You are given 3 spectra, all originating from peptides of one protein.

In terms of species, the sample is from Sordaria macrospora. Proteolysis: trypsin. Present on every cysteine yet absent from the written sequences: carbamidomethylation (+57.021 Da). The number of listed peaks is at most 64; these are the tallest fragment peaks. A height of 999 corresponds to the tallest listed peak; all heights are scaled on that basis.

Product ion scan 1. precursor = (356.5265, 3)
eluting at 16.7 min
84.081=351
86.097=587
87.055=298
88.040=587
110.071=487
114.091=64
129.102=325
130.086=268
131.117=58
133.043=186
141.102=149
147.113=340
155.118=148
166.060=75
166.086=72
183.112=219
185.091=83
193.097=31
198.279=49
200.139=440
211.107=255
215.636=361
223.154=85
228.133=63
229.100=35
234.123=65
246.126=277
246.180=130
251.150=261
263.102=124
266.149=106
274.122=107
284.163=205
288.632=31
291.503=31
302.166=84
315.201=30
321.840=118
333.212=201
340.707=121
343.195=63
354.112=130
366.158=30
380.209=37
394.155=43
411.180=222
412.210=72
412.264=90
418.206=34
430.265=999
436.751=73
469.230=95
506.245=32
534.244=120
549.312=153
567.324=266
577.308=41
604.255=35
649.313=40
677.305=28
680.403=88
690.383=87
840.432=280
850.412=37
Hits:
  NLCLHPSVK, 0.99
Assigned peaks: y1+ at 147.113, y2+ at 246.180, y3+ at 333.212, y4+ at 430.265, y4++ at 215.636, y5+ at 567.324, y5++ at 284.163, y6+ at 680.403, y6++ at 340.707, y7+ at 840.432, b2+ at 228.133, y1-H2O+ at 129.102, y1-NH3+ at 130.086, y3-H2O+ at 315.201, y5-H2O+ at 549.312, y7-NH3++ at 412.210, b2-NH3+ at 211.107, a1+ at 87.055, a2+ at 200.139, int PS at 185.091, int LH-CO at 223.154, int LC-CO at 246.126, int LH at 251.150, int LC at 274.122, int CLH at 411.180, imm. K-NH3 at 84.081, imm. L/I at 86.097, imm. H at 110.071, imm. C(cam) at 133.043

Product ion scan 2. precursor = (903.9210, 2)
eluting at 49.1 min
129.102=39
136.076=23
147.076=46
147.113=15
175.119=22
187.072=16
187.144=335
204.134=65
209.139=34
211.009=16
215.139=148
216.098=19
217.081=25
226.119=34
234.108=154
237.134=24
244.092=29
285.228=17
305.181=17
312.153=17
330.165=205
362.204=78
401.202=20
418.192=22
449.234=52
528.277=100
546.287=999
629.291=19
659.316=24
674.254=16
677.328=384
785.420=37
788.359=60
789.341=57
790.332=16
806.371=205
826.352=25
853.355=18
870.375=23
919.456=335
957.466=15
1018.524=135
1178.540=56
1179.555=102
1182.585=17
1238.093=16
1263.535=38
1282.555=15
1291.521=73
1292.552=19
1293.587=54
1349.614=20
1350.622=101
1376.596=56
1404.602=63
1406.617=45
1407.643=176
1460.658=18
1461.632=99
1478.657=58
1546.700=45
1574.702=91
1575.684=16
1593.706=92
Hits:
  TLDAGGNCVLEMPSGTGK, 0.99
Assigned peaks: y1+ at 147.113, y2+ at 204.134, y3+ at 305.181, y4+ at 362.204, y5+ at 449.234, y6+ at 546.287, y7+ at 677.328, y8+ at 806.371, y9+ at 919.456, y10+ at 1018.524, y13+ at 1349.614, b2+ at 215.139, b3+ at 330.165, b4+ at 401.202, b7+ at 629.291, y1-H2O+ at 129.102, y6-H2O+ at 528.277, y7-H2O+ at 659.316, y8-H2O+ at 788.359, y8-NH3+ at 789.341, y15-NH3+ at 1460.658, y16-H2O+ at 1574.702, y16-NH3+ at 1575.684, b3-H2O+ at 312.153, b9-H2O+ at 870.375, a2+ at 187.144, int DA at 187.072, int GTG at 216.098, int DAG at 244.092

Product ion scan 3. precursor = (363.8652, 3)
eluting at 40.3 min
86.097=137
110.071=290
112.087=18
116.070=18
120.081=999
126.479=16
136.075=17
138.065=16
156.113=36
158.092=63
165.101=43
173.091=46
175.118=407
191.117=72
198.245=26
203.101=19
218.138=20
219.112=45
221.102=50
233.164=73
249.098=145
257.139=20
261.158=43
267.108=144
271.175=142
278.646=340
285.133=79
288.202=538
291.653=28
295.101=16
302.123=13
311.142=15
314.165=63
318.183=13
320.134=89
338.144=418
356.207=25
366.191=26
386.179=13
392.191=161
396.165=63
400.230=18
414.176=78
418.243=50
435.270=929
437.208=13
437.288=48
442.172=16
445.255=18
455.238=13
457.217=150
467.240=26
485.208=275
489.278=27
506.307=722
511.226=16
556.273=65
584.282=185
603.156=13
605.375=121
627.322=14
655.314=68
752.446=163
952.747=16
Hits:
  AEHFVAFLR, 0.99
Assigned peaks: y1+ at 175.118, y2+ at 288.202, y3+ at 435.270, y3++ at 218.138, y4+ at 506.307, y5+ at 605.375, y6+ at 752.446, y7++ at 445.255, b3+ at 338.144, b4+ at 485.208, b5+ at 584.282, b6+ at 655.314, y1-NH3+ at 158.092, y2-NH3+ at 271.175, y3-NH3+ at 418.243, y4-NH3+ at 489.278, b3-H2O+ at 320.134, a2+ at 173.091, a4+ at 457.217, a6+ at 627.322, int AF-CO at 191.117, int AF at 219.112, int FL-CO at 233.164, int EH-H2O at 249.098, int HF-CO at 257.139, int FL at 261.158, int EH at 267.108, int HF at 285.133, int EHF-H2O at 396.165, int EHF at 414.176, int HFVA at 455.238, imm. L/I at 86.097, imm. H at 110.071, imm. R-NH3 at 112.087, imm. F at 120.081

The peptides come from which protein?
DNA 5'-3' helicase (SMACR_02358, A0A8S9A175).

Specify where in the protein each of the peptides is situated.
TLDAGGNCVLEMPSGTGK (31-48), NLCLHPSVK (113-121), AEHFVAFLR (325-333).

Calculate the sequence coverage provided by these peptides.
36 of 806 residues covered (4%).